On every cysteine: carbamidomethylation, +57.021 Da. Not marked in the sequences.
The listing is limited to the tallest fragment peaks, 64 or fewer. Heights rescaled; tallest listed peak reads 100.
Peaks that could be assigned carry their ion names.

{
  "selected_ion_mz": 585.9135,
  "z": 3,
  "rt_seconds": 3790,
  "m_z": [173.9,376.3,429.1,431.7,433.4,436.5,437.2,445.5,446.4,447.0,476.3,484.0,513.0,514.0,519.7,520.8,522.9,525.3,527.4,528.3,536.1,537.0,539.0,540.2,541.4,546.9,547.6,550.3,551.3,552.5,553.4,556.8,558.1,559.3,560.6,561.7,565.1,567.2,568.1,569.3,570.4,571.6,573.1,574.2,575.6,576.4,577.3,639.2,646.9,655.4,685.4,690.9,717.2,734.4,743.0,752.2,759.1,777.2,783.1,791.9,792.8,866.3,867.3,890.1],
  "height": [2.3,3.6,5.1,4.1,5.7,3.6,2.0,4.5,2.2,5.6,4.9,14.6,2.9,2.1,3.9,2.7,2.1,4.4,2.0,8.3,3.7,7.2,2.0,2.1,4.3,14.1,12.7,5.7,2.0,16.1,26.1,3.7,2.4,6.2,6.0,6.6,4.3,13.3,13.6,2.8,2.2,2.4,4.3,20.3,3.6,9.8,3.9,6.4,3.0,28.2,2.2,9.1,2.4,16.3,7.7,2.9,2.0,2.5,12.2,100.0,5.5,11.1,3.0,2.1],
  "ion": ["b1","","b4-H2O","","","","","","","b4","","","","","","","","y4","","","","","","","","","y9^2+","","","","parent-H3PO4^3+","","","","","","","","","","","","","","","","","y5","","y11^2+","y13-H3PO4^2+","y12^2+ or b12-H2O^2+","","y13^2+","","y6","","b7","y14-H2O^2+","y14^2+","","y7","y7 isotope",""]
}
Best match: (+42.01)-MDSASQDINLNS(+79.97)PNK
Probability: 99%
Chemical formula: C67H111N20O31PS
Theoretical neutral mass: 1754.7182 Da
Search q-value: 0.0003
Organism: Mus musculus
Order not shown by the fragments: S3-A4, S5-Q6, S12-K15

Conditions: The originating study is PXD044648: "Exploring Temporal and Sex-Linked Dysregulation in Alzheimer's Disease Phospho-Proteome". The specimen is from Mus musculus. Global hippocampal phosphoproteome profiling of the 5XFAD familial Alzheimer's disease mouse model versus wild-type mice across three ages (three, six and nine months) with equal numbers of males and females. These runs belong to the nine-month time point. Hippocampus lysed in 2% SDS with protease/phosphatase inhibitors, FASP digestion with LysC/trypsin, C18 desalting, TiO2 phosphopeptide enrichment; 300 ng injected, randomized; NanoAcquity UPLC with Orbitrap Elite LC-MS/MS. The sample: material: hippocampus; time: 9 months of age; extract: TiO2-enriched phosphopeptides. enzyme=trypsin. The instrument in this experiment was LTQ Orbitrap Elite; ions were fragmented by CID. Expect fragment mass errors of up to 0.5 m/z.